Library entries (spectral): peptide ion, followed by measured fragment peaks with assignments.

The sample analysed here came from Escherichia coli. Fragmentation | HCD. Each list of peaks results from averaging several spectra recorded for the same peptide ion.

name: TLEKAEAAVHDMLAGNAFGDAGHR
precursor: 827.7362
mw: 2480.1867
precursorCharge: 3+
moz: [101.071, 102.055, 110.071, 120.081, 129.066, 129.103, 136.076, 142.123, 143.118, 147.113, 157.134, 158.093, 169.134, 171.113, 173.092, 173.129, 175.119, 185.129, 187.145, 197.129, 201.124, 213.088, 215.139, 228.135, 231.097, 232.141, 233.165, 241.083, 243.135, 253.094, 259.093, 261.160, 268.167, 300.157, 312.119, 326.174, 330.130, 343.165, 344.183, 352.166, 369.202, 383.159, 384.134, 401.171, 423.203, 440.238, 472.205, 473.224, 494.239, 497.221, 601.249, 612.286, 694.315, 759.350, 784.868, 830.391, 875.424, 952.407, 1001.452, 1072.490, 1185.583, 1316.618, 1431.654, 1568.715]
y: [0.115, 0.064, 0.231, 0.127, 0.037, 0.066, 0.151, 0.029, 0.043, 0.039, 0.053, 0.037, 0.055, 0.038, 0.036, 0.037, 0.265, 0.050, 1.000, 0.059, 0.059, 0.043, 0.325, 0.033, 0.050, 0.055, 0.037, 0.030, 0.052, 0.098, 0.074, 0.027, 0.032, 0.030, 0.044, 0.028, 0.052, 0.048, 0.049, 0.047, 0.038, 0.028, 0.047, 0.029, 0.055, 0.321, 0.040, 0.036, 0.034, 0.038, 0.045, 0.139, 0.029, 0.115, 0.035, 0.128, 0.034, 0.036, 0.108, 0.126, 0.067, 0.065, 0.093, 0.075]
label: ["internal-AG-CO", "Imm-E", "Imm-H", "Imm-F", "internal-AG", null, null, null, "internal-AV-CO", null, "internal-LA-CO", "y1-NH3", null, "internal-AV", null, null, "y1", "internal-LA", "a2", "b2-H2O", null, null, "b2", "b4-NH3++", null, null, null, null, "internal-LE", "internal-HD", null, null, null, null, null, "b3-H2O", null, "internal-AEAA", "b3", "y3-NH3", "y3", null, "internal-HDM", null, "y4-NH3", "y4", null, null, null, "internal-HDML", null, "y6", null, "y7", "y15++", "y8", null, null, "y10", "y11", "y12", "y13", "y14", "y15"]
Match confidence: secure

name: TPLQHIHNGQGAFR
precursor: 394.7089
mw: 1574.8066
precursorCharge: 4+
moz: [110.072, 112.087, 115.087, 116.071, 120.081, 129.066, 129.102, 130.087, 131.118, 136.076, 141.102, 143.118, 147.113, 153.102, 157.133, 158.092, 159.077, 166.061, 171.113, 172.072, 175.119, 183.113, 183.149, 185.165, 187.144, 190.097, 191.117, 199.108, 201.123, 211.144, 221.103, 223.155, 225.123, 242.186, 248.114, 249.099, 252.109, 260.197, 266.125, 282.181, 305.161, 309.130, 322.187, 339.203, 349.709, 363.705, 407.203, 449.240, 450.246, 457.751, 476.262, 492.293, 561.279, 578.305, 589.346, 615.793, 618.297, 624.308, 635.328, 732.340, 749.368, 869.399, 886.428, 999.506]
y: [1.000, 0.045, 0.104, 0.058, 0.358, 0.049, 0.396, 0.211, 0.088, 0.211, 0.040, 0.092, 0.456, 0.059, 0.044, 0.129, 0.331, 0.057, 0.149, 0.056, 0.518, 0.125, 0.451, 0.054, 0.065, 0.069, 0.053, 0.075, 0.125, 0.130, 0.035, 0.157, 0.039, 0.038, 0.065, 0.108, 0.056, 0.346, 0.062, 0.074, 0.155, 0.038, 0.609, 0.077, 0.069, 0.058, 0.052, 0.072, 0.673, 0.082, 0.110, 0.036, 0.134, 0.041, 0.039, 0.053, 0.084, 0.051, 0.077, 0.107, 0.135, 0.109, 0.121, 0.043]
label: ["Imm-H", "Imm-R-NH3", null, null, "Imm-F", "internal-GA", null, null, null, null, null, null, null, null, null, "y1-NH3", null, null, "a2", "internal-NG", "y1", null, "internal-PL-CO", null, null, null, null, "b2", null, "internal-PL", null, null, null, null, null, null, "internal-HN", null, "internal-QH", null, "y2-NH3", "internal-HNG", "y2", "internal-PLQ", null, null, null, null, "y4", null, "internal-PLQH", "internal-LQHI", "y5-NH3", "y5", "internal-PLQHI", null, "y6-NH3", "y11-NH3++", "y6", "y7-NH3", "y7", "y8-NH3", "y8", "y9"]
Match confidence: secure

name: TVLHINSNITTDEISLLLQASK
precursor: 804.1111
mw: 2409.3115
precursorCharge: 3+
moz: [173.129, 175.120, 183.113, 183.150, 185.092, 185.165, 197.129, 200.140, 203.120, 211.144, 215.140, 217.082, 217.136, 226.119, 229.118, 229.156, 230.114, 234.146, 242.150, 244.130, 245.077, 258.145, 272.125, 275.172, 300.120, 305.182, 327.204, 346.125, 360.193, 365.182, 416.216, 433.241, 451.267, 546.327, 547.318, 564.353, 627.385, 634.289, 659.413, 759.402, 772.503, 859.528, 861.449, 879.471, 927.470, 959.519, 960.505, 972.637, 992.555, 1041.999, 1066.003, 1075.591, 1083.601, 1084.622, 1091.539, 1093.606, 1103.636, 1216.691, 1267.579, 1283.668, 1309.676, 1317.725, 1337.600, 1439.717]
y: [0.232, 0.141, 0.170, 0.324, 0.171, 0.133, 0.133, 1.000, 0.144, 0.341, 0.302, 0.210, 0.131, 0.124, 0.353, 0.465, 0.285, 0.163, 0.163, 0.242, 0.178, 0.142, 0.134, 0.130, 0.124, 0.258, 0.156, 0.153, 0.130, 0.160, 0.155, 0.291, 0.145, 0.412, 0.187, 0.176, 0.150, 0.475, 0.372, 0.170, 0.226, 0.858, 0.259, 0.490, 0.342, 0.191, 0.170, 0.290, 0.542, 0.138, 0.128, 0.133, 0.182, 0.138, 0.225, 0.143, 0.148, 0.215, 0.603, 0.221, 0.123, 0.180, 0.145, 0.132]
label: ["a2", null, "b2-H2O", null, null, null, "internal-IT-H2O", null, null, null, "internal-IT", "internal-TD", "b4-H2O++", null, null, null, null, "y2", "internal-LQ", null, "internal-DE", null, null, null, null, "y3", null, "internal-TDE", null, null, "y4-NH3", "y4", "b4", "y5", null, "b5", null, null, "y6", null, "y7", "y8", null, "b8", null, null, null, null, "b9", null, null, "b10-H2O", null, "y10-NH3", null, "b10", null, "y11", null, null, "b12", "y12", null, null]
Match confidence: secure